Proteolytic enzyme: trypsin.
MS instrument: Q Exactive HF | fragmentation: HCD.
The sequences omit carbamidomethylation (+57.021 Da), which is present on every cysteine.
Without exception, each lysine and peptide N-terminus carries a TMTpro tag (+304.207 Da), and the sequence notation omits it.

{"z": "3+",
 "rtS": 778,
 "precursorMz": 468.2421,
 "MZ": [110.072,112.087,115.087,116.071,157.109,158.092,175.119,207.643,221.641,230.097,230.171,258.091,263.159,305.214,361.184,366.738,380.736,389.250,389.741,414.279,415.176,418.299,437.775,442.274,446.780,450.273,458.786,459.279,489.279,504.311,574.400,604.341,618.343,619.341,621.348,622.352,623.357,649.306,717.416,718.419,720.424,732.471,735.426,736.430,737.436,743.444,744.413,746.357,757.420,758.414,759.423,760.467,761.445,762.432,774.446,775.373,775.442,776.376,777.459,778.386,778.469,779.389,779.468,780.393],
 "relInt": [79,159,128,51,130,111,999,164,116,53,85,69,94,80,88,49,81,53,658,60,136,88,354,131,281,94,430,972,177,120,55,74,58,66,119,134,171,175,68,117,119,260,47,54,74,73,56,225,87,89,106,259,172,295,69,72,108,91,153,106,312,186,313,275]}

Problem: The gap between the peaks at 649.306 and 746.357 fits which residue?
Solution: gap=97.051; residue=proline (P); residue mass=97.053

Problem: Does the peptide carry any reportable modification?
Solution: The answer is no.

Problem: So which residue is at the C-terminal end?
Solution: Arginine, symbol R.

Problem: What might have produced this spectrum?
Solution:
1. HTNPCGVASR 0.99

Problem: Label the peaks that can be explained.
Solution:
175.119: y1 +R
489.279: y5
649.306: y6 +C
746.357: y7 +P
442.274: b1 +H
221.641: b1++
157.109: y1-H2O
158.092: y1-NH3
263.159: b2-H2O++
414.279: a1
110.072: immonium H
112.087: immonium R-NH3
305.214: intact tag

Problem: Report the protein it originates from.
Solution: (thale cress) hypothetical protein (AT9943_LOCUS8524, A0A7G2EHA6), residues 348 to 357 (not unique: other genes encoding it, 3).

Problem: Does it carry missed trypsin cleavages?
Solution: Count: 0.

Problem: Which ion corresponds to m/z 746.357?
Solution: m/z 746.357: y7, the last 7 residues (PCGVASR), charge 1+.